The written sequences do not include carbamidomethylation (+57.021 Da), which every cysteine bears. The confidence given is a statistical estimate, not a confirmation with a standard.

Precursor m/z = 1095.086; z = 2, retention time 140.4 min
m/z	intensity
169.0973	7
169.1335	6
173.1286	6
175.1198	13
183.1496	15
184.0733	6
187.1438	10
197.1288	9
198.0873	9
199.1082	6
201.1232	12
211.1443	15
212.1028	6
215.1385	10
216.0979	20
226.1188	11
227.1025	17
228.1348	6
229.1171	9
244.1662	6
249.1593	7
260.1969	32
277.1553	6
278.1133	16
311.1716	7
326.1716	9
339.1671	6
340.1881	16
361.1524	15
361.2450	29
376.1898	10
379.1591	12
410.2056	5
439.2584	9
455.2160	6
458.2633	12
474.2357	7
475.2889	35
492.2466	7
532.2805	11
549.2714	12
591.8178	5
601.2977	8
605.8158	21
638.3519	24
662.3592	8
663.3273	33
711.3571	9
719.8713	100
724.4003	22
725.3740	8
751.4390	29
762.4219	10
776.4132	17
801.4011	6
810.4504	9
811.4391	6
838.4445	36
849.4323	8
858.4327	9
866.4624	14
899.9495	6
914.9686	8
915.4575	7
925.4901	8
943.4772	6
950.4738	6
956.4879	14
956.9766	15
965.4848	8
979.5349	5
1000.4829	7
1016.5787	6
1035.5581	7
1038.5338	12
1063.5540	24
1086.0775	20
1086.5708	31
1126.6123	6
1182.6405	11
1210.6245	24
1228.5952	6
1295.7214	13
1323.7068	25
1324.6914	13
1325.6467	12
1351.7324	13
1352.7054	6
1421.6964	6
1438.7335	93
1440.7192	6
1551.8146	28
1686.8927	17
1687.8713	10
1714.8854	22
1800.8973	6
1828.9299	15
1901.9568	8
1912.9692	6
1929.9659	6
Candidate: LPEVERNPQFLDLYNTIK
Conf.: 0.99
PTMs: none; Theoretical neutral mass: 2188.1528 Da; Bond coverage: 15 of 17; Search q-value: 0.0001; Measured neutral mass: 2188.157 Da; Order not fixed by the main ion series: P8-Q9, I17-K18
Fragment matches:
ion	m/z
y2	260.1969
y3	361.2450
y4	475.2889
y5	638.3519
y6	751.4390
y7	866.4624
y9	1126.6123
y11	1351.7324
y13^2+	811.4391
y15^2+	925.4901
y17^2+	1038.5338
b2	211.1443
b3	340.1881
b4	439.2584
b6	724.4003
b7	838.4445
b9	1063.5540
b9^2+	532.2805
b10	1210.6245
b10^2+	605.8158
b11	1323.7068
b11^2+	662.3592
b12	1438.7335
b12^2+	719.8713
b13	1551.8146
b13^2+	776.4132
b14	1714.8854
b15	1828.9299
b15^2+	914.9686
b16	1929.9659
b16^2+	965.4848
y4-NH3	458.2633
y7-NH3	849.4323
b12-NH3	1421.6964
b12-NH3^2+	711.3571
b16-H2O^2+	956.4879
b16-NH3^2+	956.9766
a2	183.1496
a7	810.4504
a9	1035.5581
a14	1686.8927
prec-H2O^2+	1086.0775
prec-NH3^2+	1086.5708
internal TI-CO	187.1438
internal TI-H2O	197.1288
internal NT-H2O	198.0873
internal PE-CO	199.1082
internal EV-CO	201.1232
internal NP	212.1028
internal TI	215.1385
internal NT	216.0979
internal PQ	226.1188
internal PE	227.1025
internal EV	229.1171
internal LY-CO	249.1593
internal LY	277.1553
internal YN	278.1133
internal PEV	326.1716
internal YNT-H2O	361.1524
internal FLD	376.1898
internal YNT	379.1591
internal PEVE	455.2160
internal LYNT	492.2466
internal PQFLD	601.2977

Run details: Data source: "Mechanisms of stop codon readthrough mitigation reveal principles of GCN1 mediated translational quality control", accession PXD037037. The study's record names Caenorhabditis elegans and Homo sapiens. The digestion used trypsin. Precursors were fragmented using HCD; instrument: Q Exactive HF.